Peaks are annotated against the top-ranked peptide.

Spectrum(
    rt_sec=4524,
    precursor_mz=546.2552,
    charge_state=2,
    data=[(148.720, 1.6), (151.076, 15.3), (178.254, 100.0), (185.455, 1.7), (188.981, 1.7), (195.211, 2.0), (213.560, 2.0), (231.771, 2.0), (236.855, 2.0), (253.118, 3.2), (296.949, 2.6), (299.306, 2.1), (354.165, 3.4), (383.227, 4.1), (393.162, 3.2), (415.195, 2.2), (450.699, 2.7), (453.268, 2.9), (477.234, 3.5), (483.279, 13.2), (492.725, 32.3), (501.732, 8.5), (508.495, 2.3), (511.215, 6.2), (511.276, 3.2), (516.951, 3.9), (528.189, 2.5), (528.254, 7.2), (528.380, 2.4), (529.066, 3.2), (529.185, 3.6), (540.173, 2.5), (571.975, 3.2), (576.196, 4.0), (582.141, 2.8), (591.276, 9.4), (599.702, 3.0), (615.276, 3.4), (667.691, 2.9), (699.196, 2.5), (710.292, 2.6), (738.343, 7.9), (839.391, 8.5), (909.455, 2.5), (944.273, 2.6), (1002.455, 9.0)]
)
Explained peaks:
mz,ion
253.118,y2 +YA
354.165,y3 +T
615.276,y5 +NF
477.234,b4
591.276,b5 +N
738.343,b6 +F
839.391,b7 +T
1002.455,b8 +Y
Putative IDs:
1) SLFENFTYA 99%
Backbone bonds with an ion: 5 of 8; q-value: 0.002; Organism: Homo sapiens; Order not shown by the fragments: S1-E4

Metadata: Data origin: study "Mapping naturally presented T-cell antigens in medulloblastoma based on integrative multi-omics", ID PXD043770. Species: Homo sapiens. Recorded for this sample: material: brain tumor tissue; clinical group: medulloblastoma; extract: HLA class I immunoprecipitation (W6/32). Enzyme field: none; sample not digested. The spectra come from Orbitrap Fusion Lumos, and fragmentation was by CID.